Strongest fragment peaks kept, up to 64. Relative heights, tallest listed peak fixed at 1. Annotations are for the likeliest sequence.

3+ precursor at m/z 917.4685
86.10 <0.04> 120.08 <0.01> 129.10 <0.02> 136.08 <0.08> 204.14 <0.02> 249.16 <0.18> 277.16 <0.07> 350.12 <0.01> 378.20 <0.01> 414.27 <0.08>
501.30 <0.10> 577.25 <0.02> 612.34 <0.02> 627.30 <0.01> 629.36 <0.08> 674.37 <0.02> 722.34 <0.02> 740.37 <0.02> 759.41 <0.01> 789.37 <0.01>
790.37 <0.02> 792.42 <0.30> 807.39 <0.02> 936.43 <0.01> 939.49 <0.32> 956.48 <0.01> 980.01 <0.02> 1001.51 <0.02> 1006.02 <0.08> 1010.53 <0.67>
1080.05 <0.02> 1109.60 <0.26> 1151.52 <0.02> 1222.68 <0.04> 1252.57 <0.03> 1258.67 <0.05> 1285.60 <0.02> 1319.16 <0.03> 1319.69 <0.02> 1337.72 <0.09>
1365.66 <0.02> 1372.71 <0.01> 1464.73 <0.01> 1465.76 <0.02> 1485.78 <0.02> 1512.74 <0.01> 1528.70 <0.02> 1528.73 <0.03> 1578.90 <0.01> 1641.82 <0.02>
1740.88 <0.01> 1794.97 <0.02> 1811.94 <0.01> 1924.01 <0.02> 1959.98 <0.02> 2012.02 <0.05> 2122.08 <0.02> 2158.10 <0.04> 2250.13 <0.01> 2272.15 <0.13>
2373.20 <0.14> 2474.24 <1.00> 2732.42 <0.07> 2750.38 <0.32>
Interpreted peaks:
86.10	imm L/I
120.08	imm F
129.10	y1-H2O
136.08	imm Y
204.14	y2
249.16	a2
277.16	b2
378.20	b3
414.27	y4
501.30	y5
612.34	y6-NH3
629.36	y6
722.34	b6-H2O
740.37	b6
792.42	y7
939.49	y8
1006.02	y18++
1010.53	y9
1109.60	y10
1222.68	y11
1285.60	b11
1319.16	y23++
1319.69	y12-H2O
1337.72	y12
1528.73	b13
1578.90	y14
1641.82	b14
1740.88	b15
1794.97	y16
1924.01	y17
2122.08	b18
2158.10	y19
2250.13	b19
2272.15	y20
2373.20	y21
2474.24	y22
Suggested sequence: LYTTNFSESELKDLVAFYQSPLGK
Confidence in the match: firm
PTMs: none
Formula: C127H192N28O40
Monoisotopic mass: 2749.3851 Da
Mass error: -0.5 ppm
Share of listed intensity explained: 82%
Precursor neutral mass: 2749.384 Da

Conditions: The material is from Pseudomonas fluorescens. Cultures grown 24 h in BHI broth, pelleted; whole-cell lysates urea-denatured, cysteines alkylated with iodoacetamide, trypsin digested; nanoLC-MS/MS on TripleTOF 6600 with information-dependent acquisition, ProteinPilot search against UniProt P. fluorescens. The sample: material: cells; medium: BHI broth; time: 24 h growth; extract: whole-cell lysate, tryptic digest. Proteolytic enzyme: trypsin. MS used: TripleTOF 6600.